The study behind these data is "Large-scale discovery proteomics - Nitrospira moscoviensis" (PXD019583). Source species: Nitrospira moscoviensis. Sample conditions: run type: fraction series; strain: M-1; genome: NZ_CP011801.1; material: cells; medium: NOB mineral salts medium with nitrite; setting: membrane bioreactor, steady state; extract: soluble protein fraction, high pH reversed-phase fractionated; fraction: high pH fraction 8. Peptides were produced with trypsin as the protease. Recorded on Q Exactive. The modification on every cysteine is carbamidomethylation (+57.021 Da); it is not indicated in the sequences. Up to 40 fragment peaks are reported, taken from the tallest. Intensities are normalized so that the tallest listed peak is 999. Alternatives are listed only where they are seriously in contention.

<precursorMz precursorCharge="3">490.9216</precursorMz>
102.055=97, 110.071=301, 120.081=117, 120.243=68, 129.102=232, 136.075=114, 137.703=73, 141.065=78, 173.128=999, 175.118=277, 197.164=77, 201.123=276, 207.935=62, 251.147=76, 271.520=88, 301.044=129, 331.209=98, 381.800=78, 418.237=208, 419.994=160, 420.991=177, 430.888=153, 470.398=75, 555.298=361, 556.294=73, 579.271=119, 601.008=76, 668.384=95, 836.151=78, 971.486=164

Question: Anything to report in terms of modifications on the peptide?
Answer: No, none.

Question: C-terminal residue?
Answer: Arginine, i.e. R.

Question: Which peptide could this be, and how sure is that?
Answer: TVIGEDSTIHSGVR
P(correct): 99%

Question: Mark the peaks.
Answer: 175.118 -> y1+ | 331.209 -> y3+ | 418.237 -> y4+ | 555.298 -> y5+ | 668.384 -> y6+ | 971.486 -> y9+ | 579.271 -> y11++ | 201.123 -> b2+ | 173.128 -> a2+ | 251.147 -> internal IH | 102.055 -> Imm-E | 110.071 -> Imm-H

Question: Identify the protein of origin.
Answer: Bifunctional protein GlmU (glmU, A0A0K2GFU2), residues 311 to 324.

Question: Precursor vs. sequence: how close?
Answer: Calculated m/z: 490.9231; error: -3.0 ppm.

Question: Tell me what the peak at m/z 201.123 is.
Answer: Peak at m/z 201.123, assigned b2+: the first 2 residues (TV), charge 1+.